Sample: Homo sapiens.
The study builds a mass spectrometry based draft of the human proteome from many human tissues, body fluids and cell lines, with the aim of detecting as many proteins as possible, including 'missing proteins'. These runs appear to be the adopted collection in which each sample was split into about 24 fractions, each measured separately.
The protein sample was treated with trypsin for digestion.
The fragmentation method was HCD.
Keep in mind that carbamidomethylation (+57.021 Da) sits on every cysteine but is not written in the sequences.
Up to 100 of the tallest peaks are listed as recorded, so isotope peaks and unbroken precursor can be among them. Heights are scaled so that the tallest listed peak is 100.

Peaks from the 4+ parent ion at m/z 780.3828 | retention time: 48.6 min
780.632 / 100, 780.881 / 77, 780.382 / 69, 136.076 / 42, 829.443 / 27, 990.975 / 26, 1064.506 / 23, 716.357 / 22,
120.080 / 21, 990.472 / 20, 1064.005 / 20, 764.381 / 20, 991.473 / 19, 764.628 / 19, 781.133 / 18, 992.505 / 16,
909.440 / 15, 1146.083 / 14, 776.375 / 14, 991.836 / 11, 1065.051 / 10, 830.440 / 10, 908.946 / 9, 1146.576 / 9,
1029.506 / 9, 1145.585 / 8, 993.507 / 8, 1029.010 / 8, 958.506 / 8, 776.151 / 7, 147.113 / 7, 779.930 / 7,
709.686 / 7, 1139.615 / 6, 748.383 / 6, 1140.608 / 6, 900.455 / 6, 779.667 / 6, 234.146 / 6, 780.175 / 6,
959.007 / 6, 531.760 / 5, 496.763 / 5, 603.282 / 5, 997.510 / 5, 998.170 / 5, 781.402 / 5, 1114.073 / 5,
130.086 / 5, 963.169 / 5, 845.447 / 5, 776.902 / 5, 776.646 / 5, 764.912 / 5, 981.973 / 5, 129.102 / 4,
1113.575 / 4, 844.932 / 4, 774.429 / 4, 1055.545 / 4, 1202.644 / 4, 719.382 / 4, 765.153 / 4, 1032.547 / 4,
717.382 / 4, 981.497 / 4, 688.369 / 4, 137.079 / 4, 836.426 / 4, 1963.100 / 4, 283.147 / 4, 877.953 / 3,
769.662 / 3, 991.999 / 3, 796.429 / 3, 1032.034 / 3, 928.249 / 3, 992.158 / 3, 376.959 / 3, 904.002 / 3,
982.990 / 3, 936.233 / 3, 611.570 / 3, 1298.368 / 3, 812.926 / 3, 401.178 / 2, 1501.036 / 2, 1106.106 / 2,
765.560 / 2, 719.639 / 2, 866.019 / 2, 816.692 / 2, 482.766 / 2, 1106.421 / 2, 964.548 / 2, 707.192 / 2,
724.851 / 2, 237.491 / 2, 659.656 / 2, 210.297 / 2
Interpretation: EDRTTLLYFYQQLRNDYM[+15.9949]QRYASK
Match probability: 90%
Close rivals: none
Elemental formula: C138H208N38O43S | Error: +1.4 ppm | Explained intensity: 69% | Source protein: Protein-tyrosine kinase 2-beta (PTK2B, Q14289) | Taxon: Homo sapiens | Stretches of unproven order: E1-R3, Q11-L13, R14-D16, Y17-A22
Peak identities: 147.11 -> y1; 234.15 -> y2; 531.76 -> y8^2; 908.95 -> y14^2; 990.47 -> y15^2; 1064.01 -> y16^2; 709.69 -> y16^3; 401.18 -> b3; 603.28 -> b5; 716.36 -> b6; 829.44 -> b7; 992.51 -> b8; 496.76 -> b8^2; 836.43 -> b13^2; 1029.01 -> b16^2; 129.10 -> y1-H2O; 130.09 -> y1-NH3; 981.97 -> y15-NH3^2; 688.37 -> a6; 764.38 -> parent-CH4SO^4; 780.38 -> parent^4; 120.08 -> imm. F; 136.08 -> imm. Y; 137.08 -> imm. Y M+1; 764.63 -> parent-CH4SO^4 M+1; 780.63 -> parent^4 M+1; 780.88 -> parent^4 M+2; 781.13 -> parent^4 M+3; 830.44 -> b7 M+1; 909.44 -> y14^2 M+1; 990.98 -> y15^2 M+1; 991.47 -> y15^2 M+2; 993.51 -> b8 M+1; 1029.51 -> b16^2 M+1; 1064.51 -> y16^2 M+1